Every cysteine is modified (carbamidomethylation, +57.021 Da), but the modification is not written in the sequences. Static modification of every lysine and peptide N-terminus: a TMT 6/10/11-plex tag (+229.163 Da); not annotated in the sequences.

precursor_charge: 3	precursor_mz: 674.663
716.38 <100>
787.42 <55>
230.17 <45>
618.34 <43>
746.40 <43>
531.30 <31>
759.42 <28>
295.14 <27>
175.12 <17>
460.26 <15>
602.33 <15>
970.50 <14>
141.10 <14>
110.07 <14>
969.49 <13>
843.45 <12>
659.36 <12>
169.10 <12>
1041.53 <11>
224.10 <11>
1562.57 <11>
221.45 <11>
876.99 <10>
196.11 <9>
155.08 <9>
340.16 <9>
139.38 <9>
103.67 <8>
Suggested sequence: TEAAGGAPAGS(+79.97)PGAPFQAR
Assignment confidence: 99%
Elemental formula: C81[13C]4H134N24[15N]O30P | Calculated mass: 2020.9571 Da | Share of listed intensity explained: 79% | Neutral mass: 2020.967 Da | Stretches of unproven order: T1-E2, P8-S11, G13-A14, P15-A18
Peak assignments:
  141.10 internal AP-CO
  155.08 internal PG
  169.10 internal AP
  175.12 y1
  230.17 intact tag
  460.26 b2
  531.30 b3
  602.33 b4
  618.34 y5
  659.36 b5
  716.38 b6
  746.40 y7
  759.42 a7
  787.42 b7
  843.45 y8
  969.49 y10-H3PO4
  970.50 y10-H3PO4 isotope

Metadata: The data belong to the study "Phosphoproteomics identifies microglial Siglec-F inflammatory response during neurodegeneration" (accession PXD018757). The sample originates from Mus musculus. Protease for the digest: trypsin. The method of fragmentation was HCD.